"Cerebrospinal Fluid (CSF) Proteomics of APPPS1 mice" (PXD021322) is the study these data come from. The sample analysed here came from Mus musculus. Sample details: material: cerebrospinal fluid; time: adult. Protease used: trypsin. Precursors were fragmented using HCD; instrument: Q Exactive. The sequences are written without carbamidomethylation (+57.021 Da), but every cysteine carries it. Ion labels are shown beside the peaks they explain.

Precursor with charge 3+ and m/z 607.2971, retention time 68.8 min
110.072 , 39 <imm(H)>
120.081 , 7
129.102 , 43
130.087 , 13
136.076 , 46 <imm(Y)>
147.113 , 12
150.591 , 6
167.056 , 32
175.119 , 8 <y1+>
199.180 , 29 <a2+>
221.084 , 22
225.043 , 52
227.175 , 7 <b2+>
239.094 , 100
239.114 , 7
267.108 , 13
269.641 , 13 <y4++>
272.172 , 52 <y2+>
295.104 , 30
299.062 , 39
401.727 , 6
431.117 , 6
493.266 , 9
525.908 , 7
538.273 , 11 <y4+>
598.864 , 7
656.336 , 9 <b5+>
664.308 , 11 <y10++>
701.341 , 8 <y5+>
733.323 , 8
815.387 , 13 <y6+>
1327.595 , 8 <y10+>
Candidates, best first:
1. LLEHYSYVNYHEPR (0.99)
Theoretical neutral mass: 1818.8689 Da | Mass error: +0.3 ppm | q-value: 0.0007 | From protein: Reelin (Reln, Q60841) | Order taken from the database: E3-H4, S6-V8, H11-E12